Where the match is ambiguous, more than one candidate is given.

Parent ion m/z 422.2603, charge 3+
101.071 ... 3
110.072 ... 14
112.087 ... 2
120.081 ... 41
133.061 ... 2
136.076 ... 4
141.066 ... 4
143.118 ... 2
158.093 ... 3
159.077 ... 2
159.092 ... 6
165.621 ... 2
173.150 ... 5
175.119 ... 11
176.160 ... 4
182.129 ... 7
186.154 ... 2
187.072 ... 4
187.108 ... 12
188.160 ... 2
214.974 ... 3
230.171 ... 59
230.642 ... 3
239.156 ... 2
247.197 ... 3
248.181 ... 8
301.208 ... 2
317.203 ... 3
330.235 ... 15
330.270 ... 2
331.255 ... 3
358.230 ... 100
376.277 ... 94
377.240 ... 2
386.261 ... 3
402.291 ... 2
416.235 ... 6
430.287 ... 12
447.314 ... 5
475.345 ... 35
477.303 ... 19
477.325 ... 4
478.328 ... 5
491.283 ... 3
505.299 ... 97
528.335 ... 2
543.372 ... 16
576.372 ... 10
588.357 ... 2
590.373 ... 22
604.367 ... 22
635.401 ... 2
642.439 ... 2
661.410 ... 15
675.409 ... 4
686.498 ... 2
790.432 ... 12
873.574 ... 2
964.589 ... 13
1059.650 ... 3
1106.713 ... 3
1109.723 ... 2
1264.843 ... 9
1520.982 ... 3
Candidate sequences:
* [+229.1629]-QFVADVK[+229.1629]: 0.99
Modifications: a TMT 6/10/11-plex tag on the N-terminus and a TMT 6/10/11-plex tag on K7
Explained intensity: 72%
Backbone bonds with an ion: 6 of 6
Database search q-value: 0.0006
Taxon: Homo sapiens
Peak identities:
101.071 ... 3 [imm(Q)]
110.072 ... 14 [unassigned]
112.087 ... 2 [unassigned]
120.081 ... 41 [imm(F)]
133.061 ... 2 [unassigned]
136.076 ... 4 [unassigned]
141.066 ... 4 [unassigned]
143.118 ... 2 [unassigned]
158.093 ... 3 [unassigned]
159.077 ... 2 [internal-AD-28]
159.092 ... 6 [unassigned]
165.621 ... 2 [unassigned]
173.150 ... 5 [unassigned]
175.119 ... 11 [unassigned]
176.160 ... 4 [unassigned]
182.129 ... 7 [unassigned]
186.154 ... 2 [unassigned]
187.072 ... 4 [internal-AD]
187.108 ... 12 [unassigned]
188.160 ... 2 [unassigned]
214.974 ... 3 [unassigned]
230.171 ... 59 [cleaved tag]
230.642 ... 3 [unassigned]
239.156 ... 2 [unassigned]
247.197 ... 3 [unassigned]
248.181 ... 8 [unassigned]
301.208 ... 2 [unassigned]
317.203 ... 3 [unassigned]
330.235 ... 15 [a1]
330.270 ... 2 [unassigned]
331.255 ... 3 [unassigned]
358.230 ... 100 [b1]
376.277 ... 94 [y1]
377.240 ... 2 [unassigned]
386.261 ... 3 [unassigned]
402.291 ... 2 [unassigned]
416.235 ... 6 [unassigned]
430.287 ... 12 [unassigned]
447.314 ... 5 [unassigned]
475.345 ... 35 [y2]
477.303 ... 19 [a2]
477.325 ... 4 [unassigned]
478.328 ... 5 [unassigned]
491.283 ... 3 [unassigned]
505.299 ... 97 [b2]
528.335 ... 2 [unassigned]
543.372 ... 16 [unassigned]
576.372 ... 10 [a3]
588.357 ... 2 [unassigned]
590.373 ... 22 [y3]
604.367 ... 22 [b3]
635.401 ... 2 [unassigned]
642.439 ... 2 [unassigned]
661.410 ... 15 [y4]
675.409 ... 4 [b4]
686.498 ... 2 [unassigned]
790.432 ... 12 [b5]
873.574 ... 2 [unassigned]
964.589 ... 13 [unassigned]
1059.650 ... 3 [unassigned]
1106.713 ... 3 [unassigned]
1109.723 ... 2 [unassigned]
1264.843 ... 9 [unassigned]
1520.982 ... 3 [unassigned]

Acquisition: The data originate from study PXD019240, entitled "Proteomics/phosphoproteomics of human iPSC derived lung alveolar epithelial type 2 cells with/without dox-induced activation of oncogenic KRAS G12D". Species: Homo sapiens. Sample details: strain: iPSC line with NKX2-1 GFP and SFTPC tdTomato reporters; material: iPSC-derived alveolar epithelial type 2 cells; genotype: doxycycline-inducible KRAS G12D in AAVS1; extract: whole proteome; tmt mix: doxycycline vs vehicle. Protein digestion was performed with trypsin. The measurements were made on Q Exactive HF-X. Where isotope peaks gave a fragment's charge, it was converted to its singly charged m/z.